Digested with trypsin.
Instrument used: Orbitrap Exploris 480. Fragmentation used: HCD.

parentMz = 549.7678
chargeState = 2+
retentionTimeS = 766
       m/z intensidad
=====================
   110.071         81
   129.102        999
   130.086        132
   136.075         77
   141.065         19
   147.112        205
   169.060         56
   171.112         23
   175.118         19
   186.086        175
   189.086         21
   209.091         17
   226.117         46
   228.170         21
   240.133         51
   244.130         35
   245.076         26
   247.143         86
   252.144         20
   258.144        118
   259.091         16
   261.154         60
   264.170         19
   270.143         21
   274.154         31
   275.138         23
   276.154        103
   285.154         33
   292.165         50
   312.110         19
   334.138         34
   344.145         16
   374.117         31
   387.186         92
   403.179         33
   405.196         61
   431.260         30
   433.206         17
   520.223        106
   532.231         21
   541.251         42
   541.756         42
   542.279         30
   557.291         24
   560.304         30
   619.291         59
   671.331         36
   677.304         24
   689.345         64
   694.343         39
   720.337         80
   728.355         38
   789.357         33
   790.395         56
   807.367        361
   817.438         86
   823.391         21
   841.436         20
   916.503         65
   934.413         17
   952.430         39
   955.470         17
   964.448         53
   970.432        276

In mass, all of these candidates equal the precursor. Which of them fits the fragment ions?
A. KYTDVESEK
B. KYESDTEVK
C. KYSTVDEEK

Final answer: C, KYSTVDEEK. b and y ions matched in the spectrum: 7 for A, 5 for B and 11 for C.

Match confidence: 99%
Peak identities: 129.102 -> y_1-18, 130.086 -> y_1-17, 136.075 -> Y immonium, 147.112 -> y_1, 189.086 -> internal-ST, 245.076 -> internal-DE, 258.144 -> y_2-18, 259.091 -> internal-EE, 264.170 -> a_2, 274.154 -> b_2-18, 275.138 -> b_2-17, 276.154 -> y_2, 292.165 -> b_2, 344.145 -> internal-VDE, 374.117 -> internal-DEE, 387.186 -> y_3-18, 403.179 -> internal-STVD, 405.196 -> y_3, 520.223 -> y_4, 541.251 -> precursor-17(2+), 541.756 -> precursor-17(2+) iso1, 619.291 -> y_5, 694.343 -> b_6, 720.337 -> y_6, 789.357 -> y_7-18, 807.367 -> y_7, 934.413 -> b_8-18, 952.430 -> b_8, 970.432 -> y_8